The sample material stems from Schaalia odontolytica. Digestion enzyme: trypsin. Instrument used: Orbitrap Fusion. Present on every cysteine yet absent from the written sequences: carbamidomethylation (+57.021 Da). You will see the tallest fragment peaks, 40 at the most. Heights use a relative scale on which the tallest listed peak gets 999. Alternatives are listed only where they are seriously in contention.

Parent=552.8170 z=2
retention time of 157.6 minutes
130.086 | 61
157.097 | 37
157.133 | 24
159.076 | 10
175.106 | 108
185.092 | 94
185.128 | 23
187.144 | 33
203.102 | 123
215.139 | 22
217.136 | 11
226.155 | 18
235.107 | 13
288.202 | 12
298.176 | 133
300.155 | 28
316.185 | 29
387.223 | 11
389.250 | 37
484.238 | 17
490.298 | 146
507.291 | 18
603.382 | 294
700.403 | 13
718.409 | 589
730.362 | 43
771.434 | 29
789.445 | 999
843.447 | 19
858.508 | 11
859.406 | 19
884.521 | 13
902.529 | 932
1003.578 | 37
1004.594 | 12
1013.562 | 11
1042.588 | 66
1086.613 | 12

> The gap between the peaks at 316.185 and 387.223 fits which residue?
Observed 71.038, residue mass 71.037, matched to alanine (A).

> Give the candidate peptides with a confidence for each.
TTLADLTTLR
Est. probability: 0.99
Runners-up: none in contention

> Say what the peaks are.
y2 +LR (288.202); y3 +T (389.250); y4 +T (490.298); y5 +L (603.382); y6 +D (718.409); y7 +A (789.445); y8 +L (902.529); y9 +T (1003.578); b2 +TT (203.102); b3 +L (316.185); b4 +A (387.223); y6-H2O (700.403); y7-H2O (771.434); y8-H2O (884.521); b2-H2O (185.092); b3-H2O (298.176); b5-H2O (484.238); a2 (175.106); int LA-CO (157.133); int LA (185.128); int TL-CO (187.144); int TL (215.139); int LAD (300.155)

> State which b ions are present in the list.
b2, b3 and b4.

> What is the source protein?
UDP-N-acetylenolpyruvoylglucosamine reductase (murB, A0A2I1I248), residues 2 to 11.

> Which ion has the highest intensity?
m/z 789.445 represents y7, namely the last 7 residues (ADLTTLR), charge 1+.